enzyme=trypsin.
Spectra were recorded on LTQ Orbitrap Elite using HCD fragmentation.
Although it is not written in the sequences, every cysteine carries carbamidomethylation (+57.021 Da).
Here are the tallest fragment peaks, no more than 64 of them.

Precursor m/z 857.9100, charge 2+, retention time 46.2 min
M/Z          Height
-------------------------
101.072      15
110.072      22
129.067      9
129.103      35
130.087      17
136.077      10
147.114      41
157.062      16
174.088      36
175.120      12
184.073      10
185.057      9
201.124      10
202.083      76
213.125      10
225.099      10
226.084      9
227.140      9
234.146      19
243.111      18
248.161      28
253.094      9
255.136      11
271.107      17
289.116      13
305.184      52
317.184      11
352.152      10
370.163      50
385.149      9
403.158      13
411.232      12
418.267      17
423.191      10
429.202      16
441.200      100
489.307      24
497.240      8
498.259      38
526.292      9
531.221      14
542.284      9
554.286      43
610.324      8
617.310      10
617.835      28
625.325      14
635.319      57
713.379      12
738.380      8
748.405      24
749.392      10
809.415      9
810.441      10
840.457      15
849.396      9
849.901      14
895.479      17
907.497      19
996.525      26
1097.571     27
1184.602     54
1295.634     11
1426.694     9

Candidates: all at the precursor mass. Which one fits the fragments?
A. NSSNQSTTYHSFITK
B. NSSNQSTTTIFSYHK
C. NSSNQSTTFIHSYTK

Answer: C, NSSNQSTTFIHSYTK.

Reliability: 0.99
What each peak is: 101.072 [imm. Q], 110.072 [imm. H], 129.103 [y1-H2O], 130.087 [y1-NH3], 136.077 [imm. Y], 147.114 [y1], 174.088 [a2], 184.073 [b2-H2O], 185.057 [b2-NH3], 202.083 [b2], 225.099 [internal-HS], 243.111 [internal-NQ], 248.161 [y2], 271.107 [b3-H2O], 289.116 [b3], 352.152 [internal-SYT], 385.149 [b4-H2O], 403.158 [b4], 498.259 [y4], 531.221 [b5], 617.310 [y5-H2O], 635.319 [y5], 748.405 [y6], 849.396 [precursor-NH3 2+], 849.901 [precursor-NH3 2+ iso1], 895.479 [y7], 996.525 [y8], 1097.571 [y9], 1184.602 [y10], 1295.634 [y11-NH3], 1426.694 [y12]